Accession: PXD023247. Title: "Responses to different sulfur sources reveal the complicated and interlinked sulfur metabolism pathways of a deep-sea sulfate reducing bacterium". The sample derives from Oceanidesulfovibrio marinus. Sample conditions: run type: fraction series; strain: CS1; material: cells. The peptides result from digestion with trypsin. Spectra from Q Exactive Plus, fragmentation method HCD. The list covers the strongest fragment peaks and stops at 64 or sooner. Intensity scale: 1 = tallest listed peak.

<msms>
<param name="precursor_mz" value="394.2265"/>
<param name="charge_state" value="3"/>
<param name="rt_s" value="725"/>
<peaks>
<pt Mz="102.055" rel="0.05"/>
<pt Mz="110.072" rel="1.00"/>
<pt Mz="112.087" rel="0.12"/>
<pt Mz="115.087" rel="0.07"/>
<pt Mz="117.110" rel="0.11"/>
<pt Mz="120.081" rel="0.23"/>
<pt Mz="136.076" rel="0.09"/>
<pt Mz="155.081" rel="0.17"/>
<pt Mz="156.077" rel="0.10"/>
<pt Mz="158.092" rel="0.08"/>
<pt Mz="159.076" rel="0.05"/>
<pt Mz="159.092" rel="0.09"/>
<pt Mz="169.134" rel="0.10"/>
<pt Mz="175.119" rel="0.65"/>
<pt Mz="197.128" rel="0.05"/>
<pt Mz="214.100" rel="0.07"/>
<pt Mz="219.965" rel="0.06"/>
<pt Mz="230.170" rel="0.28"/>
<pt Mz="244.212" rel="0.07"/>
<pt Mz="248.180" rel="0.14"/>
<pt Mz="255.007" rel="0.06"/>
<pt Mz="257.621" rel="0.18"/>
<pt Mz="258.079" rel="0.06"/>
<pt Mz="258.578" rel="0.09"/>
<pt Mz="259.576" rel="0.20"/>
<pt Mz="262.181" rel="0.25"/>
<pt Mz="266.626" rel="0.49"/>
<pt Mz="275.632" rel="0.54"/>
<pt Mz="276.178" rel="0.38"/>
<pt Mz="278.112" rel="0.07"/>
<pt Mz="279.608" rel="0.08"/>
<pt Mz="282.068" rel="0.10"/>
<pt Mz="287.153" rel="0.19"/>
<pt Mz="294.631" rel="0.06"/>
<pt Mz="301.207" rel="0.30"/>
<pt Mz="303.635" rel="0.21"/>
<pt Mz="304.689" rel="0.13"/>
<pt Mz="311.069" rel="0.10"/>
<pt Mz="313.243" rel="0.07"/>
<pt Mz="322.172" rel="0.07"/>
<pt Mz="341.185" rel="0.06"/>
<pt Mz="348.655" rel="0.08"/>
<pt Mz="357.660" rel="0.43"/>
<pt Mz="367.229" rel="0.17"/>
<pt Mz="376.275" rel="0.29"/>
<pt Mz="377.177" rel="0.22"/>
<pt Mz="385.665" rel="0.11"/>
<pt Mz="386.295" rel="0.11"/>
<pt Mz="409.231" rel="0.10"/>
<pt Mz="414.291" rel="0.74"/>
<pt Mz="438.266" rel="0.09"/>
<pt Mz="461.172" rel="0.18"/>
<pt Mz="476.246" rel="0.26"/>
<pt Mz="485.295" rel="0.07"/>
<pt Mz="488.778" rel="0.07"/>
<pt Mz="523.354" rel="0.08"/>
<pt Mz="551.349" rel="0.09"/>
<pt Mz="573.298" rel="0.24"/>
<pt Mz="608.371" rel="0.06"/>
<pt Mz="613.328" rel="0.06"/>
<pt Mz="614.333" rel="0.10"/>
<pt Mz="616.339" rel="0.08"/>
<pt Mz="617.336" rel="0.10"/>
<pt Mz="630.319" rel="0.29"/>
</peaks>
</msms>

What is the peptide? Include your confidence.
(tmt)-ALHGPVSDR, 0.99

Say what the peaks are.
110.072 = immonium H | 414.291 = b2 | 175.119 = y1 | 276.178 = b3²⁺ | 301.207 = b1 | 630.319 = y6 | 230.170 = intact tag | 476.246 = y4 | 573.298 = y5 | 377.177 = y3 | 287.153 = y5²⁺ | 155.081 = internal-GP | 304.689 = b4²⁺ | 112.087 = immonium R-NH3 | 386.295 = a2 | 169.134 = internal-PV-CO | 551.349 = b3 | 523.354 = a3 | 158.092 = y1-NH3 | 608.371 = b4 | 197.128 = internal-PV

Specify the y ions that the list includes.
y1, y3, y4, y5 and y6.

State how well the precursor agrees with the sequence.
The calculated m/z is 394.2260, so the error is +1.2 ppm.

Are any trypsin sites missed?
None were missed.